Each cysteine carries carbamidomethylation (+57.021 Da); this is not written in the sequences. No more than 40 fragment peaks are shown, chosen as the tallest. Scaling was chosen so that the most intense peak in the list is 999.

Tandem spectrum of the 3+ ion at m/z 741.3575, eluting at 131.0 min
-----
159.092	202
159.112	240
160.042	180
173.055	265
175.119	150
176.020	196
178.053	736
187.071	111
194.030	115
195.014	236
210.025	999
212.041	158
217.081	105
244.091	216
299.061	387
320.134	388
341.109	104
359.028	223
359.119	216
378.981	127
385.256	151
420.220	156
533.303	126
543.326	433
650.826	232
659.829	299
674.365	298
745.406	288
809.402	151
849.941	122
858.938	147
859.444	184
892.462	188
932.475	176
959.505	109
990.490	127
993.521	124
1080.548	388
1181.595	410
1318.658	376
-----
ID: GDADFVDAIHTSTFAMGTPIR - high, 99%
Modified residues: none
Calculated mass: 2221.0474 Da
Error: +1.5 ppm
Bonds covered: 15 of 20
Neutral mass: 2221.051 Da
Residues the ladder does not order: G1-D2, D7-I9, G17-T18, P19-I20
Ions assigned: 173.055 = b2, 175.119 = y1, 187.071 = internal DA, 244.091 = b3, 341.109 = b4-H2O, 359.119 = b4, 385.256 = y3, 543.326 = y5, 650.826 = y12-H2O²⁺, 659.829 = y12²⁺, 674.365 = y6, 745.406 = y7, 809.402 = y15²⁺, 849.941 = y16-H2O²⁺, 858.938 = y16²⁺, 859.444 = y16²⁺ iso1, 892.462 = y8, 932.475 = y17²⁺, 993.521 = y9, 1080.548 = y10, 1181.595 = y11, 1318.658 = y12

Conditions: Sample origin: Drosophila melanogaster. The study maps in vivo protein partners of Dicer-2 in adult fruit flies by anti-GFP immunoprecipitation and mass spectrometry. Dicer-2 null flies complemented with wild-type, helicase-mutant or RNase III-mutant GFP::Dicer-2 were compared with control lines (wild-type and GFP-expressing) after mock (TRIS) or Drosophila C virus injection, in triplicate. Conditions of this sample: material: whole adult flies; extract: anti-GFP immunoprecipitate. The peptides result from digestion with trypsin. The mass spectrometer used for acquisition was Q Exactive.